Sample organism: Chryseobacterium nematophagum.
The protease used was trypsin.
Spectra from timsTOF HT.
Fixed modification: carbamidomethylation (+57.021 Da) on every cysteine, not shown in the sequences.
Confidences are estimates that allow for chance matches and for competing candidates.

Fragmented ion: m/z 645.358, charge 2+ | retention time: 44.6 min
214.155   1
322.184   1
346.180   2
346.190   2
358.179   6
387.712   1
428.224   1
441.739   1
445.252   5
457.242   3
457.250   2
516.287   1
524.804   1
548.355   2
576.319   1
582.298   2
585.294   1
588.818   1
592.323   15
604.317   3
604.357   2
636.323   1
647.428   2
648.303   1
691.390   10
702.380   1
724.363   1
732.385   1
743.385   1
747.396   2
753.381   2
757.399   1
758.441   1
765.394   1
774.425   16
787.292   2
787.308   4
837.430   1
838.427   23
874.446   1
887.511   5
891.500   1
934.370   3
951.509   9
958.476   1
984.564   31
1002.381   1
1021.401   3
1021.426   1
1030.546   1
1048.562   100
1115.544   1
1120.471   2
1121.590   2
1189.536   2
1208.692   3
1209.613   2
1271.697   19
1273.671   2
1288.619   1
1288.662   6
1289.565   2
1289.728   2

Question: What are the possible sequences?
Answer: QIPIM(ox)VFVGNR
Chance of being right: 99%

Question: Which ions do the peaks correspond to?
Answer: 445.252 [y4], 592.323 [y5], 691.390 [y6], 838.427 [y7], 951.509 [y8], 1048.562 [y9], 428.224 [y4-NH3], 774.425 [y7-CH4SO], 887.511 [y8-CH4SO], 984.564 [y9-CH4SO], 582.298 [b5-NH3], 214.155 [a2], 358.179 [int PIM(ox)], 457.250 [int PIM(ox)V], 604.317 [int PIM(ox)VF]

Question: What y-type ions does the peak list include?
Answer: y4, y5, y6, y7, y8 and y9.